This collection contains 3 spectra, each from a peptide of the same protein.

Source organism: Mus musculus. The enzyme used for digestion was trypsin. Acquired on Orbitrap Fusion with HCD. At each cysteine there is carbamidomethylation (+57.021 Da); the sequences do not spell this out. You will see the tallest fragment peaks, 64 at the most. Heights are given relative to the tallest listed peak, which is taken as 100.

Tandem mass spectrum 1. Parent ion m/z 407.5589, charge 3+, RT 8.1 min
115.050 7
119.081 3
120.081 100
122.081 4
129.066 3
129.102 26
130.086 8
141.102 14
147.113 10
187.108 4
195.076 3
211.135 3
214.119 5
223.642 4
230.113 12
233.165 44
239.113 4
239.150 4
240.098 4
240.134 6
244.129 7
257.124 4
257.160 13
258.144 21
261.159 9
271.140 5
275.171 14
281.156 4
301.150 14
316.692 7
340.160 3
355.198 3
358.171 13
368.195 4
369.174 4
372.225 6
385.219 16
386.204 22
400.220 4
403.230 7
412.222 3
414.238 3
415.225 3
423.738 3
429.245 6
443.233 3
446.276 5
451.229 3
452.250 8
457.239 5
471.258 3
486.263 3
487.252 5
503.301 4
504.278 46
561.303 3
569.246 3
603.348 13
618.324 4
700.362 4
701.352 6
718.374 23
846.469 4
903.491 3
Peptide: FLK(+114.04)DVTQQK (0.99)
What each peak is: immonium F = 120.081, y_1-H2O+ = 129.102, y_1-NH3+ = 130.086, y_1+ = 147.113, internal TQ = 230.113, a_2+ = 233.165, y_4-NH3++ = 244.129, internal QQ = 257.124, y_2-H2O+ = 257.160, y_2-NH3+ = 258.144, b_2+ = 261.159, y_2+ = 275.171, b_4-NH3++ = 301.150, internal K(+114.04)D = 358.171, y_3-H2O+ = 385.219, y_3-NH3+ = 386.204, y_3+ = 403.230, internal K(+114.04)DV = 457.239, internal LK(+114.04)D = 471.258, y_4-H2O+ = 486.263, y_4-NH3+ = 487.252, b_3+ = 503.301, y_4+ = 504.278, y_5+ = 603.348, b_4+ = 618.324, b_5-NH3+ = 700.362, y_6-NH3+ = 701.352, y_6+ = 718.374

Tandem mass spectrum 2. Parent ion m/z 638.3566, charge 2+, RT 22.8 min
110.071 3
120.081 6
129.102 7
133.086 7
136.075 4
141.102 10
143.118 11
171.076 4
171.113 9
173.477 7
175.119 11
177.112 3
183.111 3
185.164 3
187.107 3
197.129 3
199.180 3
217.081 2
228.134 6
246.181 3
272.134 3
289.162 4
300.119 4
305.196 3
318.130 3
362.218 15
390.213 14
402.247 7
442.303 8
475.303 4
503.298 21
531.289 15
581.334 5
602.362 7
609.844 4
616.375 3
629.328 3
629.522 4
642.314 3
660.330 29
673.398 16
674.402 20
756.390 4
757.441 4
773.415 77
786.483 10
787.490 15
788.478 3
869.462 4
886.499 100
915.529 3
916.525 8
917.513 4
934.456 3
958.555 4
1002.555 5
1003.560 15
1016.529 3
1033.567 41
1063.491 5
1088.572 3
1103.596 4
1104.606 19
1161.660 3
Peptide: K(+114.04)FILEEINR (0.99)
What each peak is: immonium F = 120.081, y_1+ = 175.119, internal IN = 228.134, y_2-NH3+ = 272.134, y_2+ = 289.162, a_2+ = 362.218, b_2+ = 390.213, y_3+ = 402.247, a_3+ = 475.303, b_3+ = 503.298, y_4+ = 531.289, y_5-H2O+ = 642.314, y_5+ = 660.330, y_6-NH3+ = 756.390, y_6+ = 773.415, y_7+ = 886.499, y_8+ = 1033.567

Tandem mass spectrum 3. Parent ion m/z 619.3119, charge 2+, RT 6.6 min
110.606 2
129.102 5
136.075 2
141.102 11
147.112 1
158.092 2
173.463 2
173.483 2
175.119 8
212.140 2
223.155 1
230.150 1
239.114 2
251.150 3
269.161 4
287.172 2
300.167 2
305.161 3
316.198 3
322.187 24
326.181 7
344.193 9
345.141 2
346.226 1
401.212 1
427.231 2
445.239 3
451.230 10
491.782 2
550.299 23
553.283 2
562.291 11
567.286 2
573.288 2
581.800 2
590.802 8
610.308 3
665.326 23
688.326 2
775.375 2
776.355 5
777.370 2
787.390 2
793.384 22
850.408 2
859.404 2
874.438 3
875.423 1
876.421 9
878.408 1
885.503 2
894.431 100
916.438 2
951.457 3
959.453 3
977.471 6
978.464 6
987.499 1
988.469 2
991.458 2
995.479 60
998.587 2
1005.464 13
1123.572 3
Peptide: K(+114.04)TTQDVEFR (0.99)
What each peak is: y_1-NH3+ = 158.092, y_1+ = 175.119, y_2-NH3+ = 305.161, a_2+ = 316.198, y_2+ = 322.187, b_2-H2O+ = 326.181, b_2+ = 344.193, internal TQD = 345.141, b_3-H2O+ = 427.231, b_3+ = 445.239, y_3+ = 451.230, y_4+ = 550.299, precursor-H2O++ = 610.308, y_5+ = 665.326, b_5+ = 688.326, y_6-H2O+ = 775.375, y_6-NH3+ = 776.355, b_6+ = 787.390, y_6+ = 793.384, y_7-H2O+ = 876.421, y_7+ = 894.431, b_7+ = 916.438, y_8-H2O+ = 977.471, y_8+ = 995.479

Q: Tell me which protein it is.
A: Cytochrome P450 2C70 (Cyp2c70, Q91W64).

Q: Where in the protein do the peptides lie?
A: FLKDVTQQK (232-240), KFILEEINR (241-249), KTTQDVEFR (368-376).

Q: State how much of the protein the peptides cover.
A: Coverage = 27/489 residues = 6%.